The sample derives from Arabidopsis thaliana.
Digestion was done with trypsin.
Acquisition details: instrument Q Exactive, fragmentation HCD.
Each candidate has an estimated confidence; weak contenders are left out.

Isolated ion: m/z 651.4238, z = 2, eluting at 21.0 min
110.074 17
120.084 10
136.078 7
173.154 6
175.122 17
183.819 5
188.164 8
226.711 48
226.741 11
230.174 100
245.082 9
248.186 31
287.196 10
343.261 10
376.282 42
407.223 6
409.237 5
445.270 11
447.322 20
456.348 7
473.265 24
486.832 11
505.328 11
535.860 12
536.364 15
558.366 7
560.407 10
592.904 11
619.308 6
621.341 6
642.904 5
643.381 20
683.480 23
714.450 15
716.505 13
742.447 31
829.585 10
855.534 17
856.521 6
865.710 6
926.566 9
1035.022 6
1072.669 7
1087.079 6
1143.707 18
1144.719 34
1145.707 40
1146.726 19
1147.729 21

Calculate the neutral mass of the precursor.
(m/z − 1.00728) × 2 = 1300.833 Da.

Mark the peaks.
376.282 -> y1; 447.322 -> y2; 560.407 -> y3; 716.505 -> y5; 829.585 -> y6; 287.196 -> b1; 473.265 -> b3; 643.381 -> b5; 742.447 -> b6; 855.534 -> b7; 926.566 -> b8; 445.270 -> a3; 714.450 -> a6; 642.904 -> p-NH3++; 230.174 -> whole tag

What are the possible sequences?
[TMT6plex]-GGEIGVIAK[TMT6plex] 0.99

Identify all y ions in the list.
y1, y2, y3, y5 and y6.

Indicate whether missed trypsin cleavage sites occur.
Missed sites: 0.

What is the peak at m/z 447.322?
You are looking at y2 at m/z 447.322, which corresponds to the last 2 residues (AK), charge 1+.

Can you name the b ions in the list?
b1, b3, b5, b6, b7 and b8.